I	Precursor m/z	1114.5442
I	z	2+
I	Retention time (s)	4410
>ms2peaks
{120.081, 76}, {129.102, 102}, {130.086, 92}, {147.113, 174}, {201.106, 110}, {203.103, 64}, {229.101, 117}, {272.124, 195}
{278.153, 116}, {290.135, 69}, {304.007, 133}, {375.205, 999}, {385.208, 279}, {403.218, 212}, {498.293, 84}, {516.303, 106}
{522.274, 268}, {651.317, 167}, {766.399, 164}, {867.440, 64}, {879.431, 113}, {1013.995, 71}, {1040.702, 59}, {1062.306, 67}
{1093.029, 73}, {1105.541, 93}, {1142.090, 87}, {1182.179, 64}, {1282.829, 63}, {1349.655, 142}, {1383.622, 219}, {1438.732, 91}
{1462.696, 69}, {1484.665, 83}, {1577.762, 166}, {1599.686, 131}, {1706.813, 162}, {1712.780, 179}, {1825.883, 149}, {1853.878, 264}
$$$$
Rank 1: TTSLILDTPQAADLDEFPMK with a sodium ion in place of a proton (+21.982 Da) (unlocalised) (prob. 90%)
Observed mass: 2227.074 Da
Ions assigned: 147.113 (y(1)) | 278.153 (y(2)) | 375.205 (y(3)) | 522.274 (y(4)) | 651.317 (y(5)) | 879.431 (y(7)) | 1462.696 (y(13)) | 1599.686 (y(14)) | 1712.780 (y(15)) | 203.103 (b(2)) | 290.135 (b(3)) | 403.218 (b(4)) | 516.303 (b(5)) | 766.399 (b(7)) | 867.440 (b(8)) | 1349.655 (b(13)) | 1577.762 (b(15)) | 1706.813 (b(16)) | 1853.878 (b(17)) | 129.102 (y(1)-H2O) | 130.086 (y(1)-NH3) | 272.124 (b(3)-H2O) | 385.208 (b(4)-H2O) | 498.293 (b(5)-H2O) | 1825.883 (a(17)) | 1105.541 (precursor-H2O²⁺) | 201.106 (internal PM-CO) | 229.101 (internal PM) | 120.081 (imm F)

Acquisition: The sample analysed here came from Homo sapiens. Sample conditions: material: oocyte (single cell); time: metaphase II; treatment: in vitro maturation. Proteolytic enzyme: trypsin. Measured on Q Exactive HF (HCD).